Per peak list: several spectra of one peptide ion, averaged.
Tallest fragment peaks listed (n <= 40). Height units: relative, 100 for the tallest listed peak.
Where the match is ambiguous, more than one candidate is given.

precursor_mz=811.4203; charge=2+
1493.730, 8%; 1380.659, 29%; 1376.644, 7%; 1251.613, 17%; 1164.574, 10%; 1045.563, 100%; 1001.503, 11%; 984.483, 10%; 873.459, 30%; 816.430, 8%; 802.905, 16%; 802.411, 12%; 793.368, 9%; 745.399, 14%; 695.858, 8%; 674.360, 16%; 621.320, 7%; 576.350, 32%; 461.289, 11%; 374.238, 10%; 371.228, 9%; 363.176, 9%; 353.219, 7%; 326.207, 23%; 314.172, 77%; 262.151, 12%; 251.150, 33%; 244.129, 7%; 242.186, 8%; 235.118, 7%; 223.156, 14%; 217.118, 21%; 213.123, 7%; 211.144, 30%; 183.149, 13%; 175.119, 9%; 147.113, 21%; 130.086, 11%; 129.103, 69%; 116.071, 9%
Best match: KIESYQGAAGGWGAVK (confidence 99%)
Molecular formula: C73H112N20O22; Intensity explained: 43%; Protein match: Protein YdeP (ydeP, P77561); Protein positions: 4-19; Order taken from the database: G10-W12, G13-A14
Fragment annotation: 129.103 [y1-H2O+], 130.086 [y1-NH3+], 147.113 [y1+], 242.186 [b2+], 353.219 [b3-H2O+], 371.228 [b3+], 374.238 [y4+], 621.320 [b5+], 674.360 [y7+], 745.399 [y8+], 802.411 [prec-H2O++], 802.905 [prec-NH3++], 816.430 [y9+], 873.459 [y10+], 984.483 [y11-NH3+], 1001.503 [y11+], 1164.574 [y12+], 1251.613 [y13+], 1376.644 [b14+], 1380.659 [y14+], 1493.730 [y15+]

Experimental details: The analysed material came from Escherichia coli. How were the ions fragmented? By HCD.